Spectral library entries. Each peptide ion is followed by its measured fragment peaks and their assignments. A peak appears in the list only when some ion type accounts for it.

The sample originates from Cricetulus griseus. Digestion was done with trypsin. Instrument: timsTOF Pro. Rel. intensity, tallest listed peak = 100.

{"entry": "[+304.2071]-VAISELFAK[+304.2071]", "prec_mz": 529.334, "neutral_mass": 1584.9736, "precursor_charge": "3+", "Mz": [120.081, 305.215, 376.289, 404.284, 451.321, 475.320, 522.357, 560.408, 588.403, 657.424, 669.426, 675.436, 776.483, 782.509, 786.470, 804.476], "y": [100, 12, 14, 39, 24, 76, 37, 9, 38, 30, 19, 33, 9, 3, 11, 35], "ann": ["immonium F", "cleaved tag", "a1", "b1", "y1", "b2", "y2", "a3", "b3", "b4-H2O", "y3", "b4", "a5", "y4", "b5-H2O", "b5"]}
Certainty: 0.99